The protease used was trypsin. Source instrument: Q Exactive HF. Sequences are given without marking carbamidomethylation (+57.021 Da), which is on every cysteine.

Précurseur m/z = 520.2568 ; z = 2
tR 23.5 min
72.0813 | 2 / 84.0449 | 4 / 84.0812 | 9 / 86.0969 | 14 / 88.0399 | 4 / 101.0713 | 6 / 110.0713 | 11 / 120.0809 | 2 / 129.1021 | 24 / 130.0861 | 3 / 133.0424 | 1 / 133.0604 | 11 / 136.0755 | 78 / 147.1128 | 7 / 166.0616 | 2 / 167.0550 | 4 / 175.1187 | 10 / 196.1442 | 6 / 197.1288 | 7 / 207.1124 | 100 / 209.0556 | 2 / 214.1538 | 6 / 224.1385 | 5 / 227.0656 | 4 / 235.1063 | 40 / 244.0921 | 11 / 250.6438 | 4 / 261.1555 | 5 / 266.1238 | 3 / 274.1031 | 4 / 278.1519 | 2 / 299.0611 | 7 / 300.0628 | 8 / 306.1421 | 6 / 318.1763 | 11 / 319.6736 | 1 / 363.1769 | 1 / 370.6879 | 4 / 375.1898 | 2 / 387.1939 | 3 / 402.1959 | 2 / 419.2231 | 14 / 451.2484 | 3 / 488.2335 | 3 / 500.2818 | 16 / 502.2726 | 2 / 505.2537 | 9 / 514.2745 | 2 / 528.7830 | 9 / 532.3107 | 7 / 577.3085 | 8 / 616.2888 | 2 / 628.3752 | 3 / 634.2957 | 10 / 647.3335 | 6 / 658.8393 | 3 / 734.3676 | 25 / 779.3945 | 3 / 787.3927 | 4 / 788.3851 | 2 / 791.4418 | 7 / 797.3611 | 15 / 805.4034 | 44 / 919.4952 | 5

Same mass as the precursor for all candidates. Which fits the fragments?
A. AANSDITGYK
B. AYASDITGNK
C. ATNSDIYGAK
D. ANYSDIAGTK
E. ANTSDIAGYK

Best fit: B
b and y ions that find a matching peak: 1 for A, 10 for B, 1 for C, 1 for D and 1 for E.

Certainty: secure
Peaks accounted for:
- a2, 207.1124
- immonium Y, 136.0755
- y8, 805.4034
- b2, 235.1063
- y7, 734.3676
- y1-18, 129.1021
- y4, 419.2231
- immonium L/I, 86.0969
- y3, 318.1763
- immonium K-17, 84.0812
- y1, 147.1128
- y5, 532.3107
- y6, 647.3335
- b3, 306.1421
- y2, 261.1555
- y8-18, 787.3927
- int. ASD, 274.1031
- immonium D, 88.0399
- y1-17, 130.0861
- y4-17, 402.1959
- y8-17, 788.3851
- a3, 278.1519
Apparently also in the isolation window: QLYPHQYKPVER [z=3] - y1 175.1187, y4 500.2818, y5 628.3752, y6 791.4418, y7 919.4952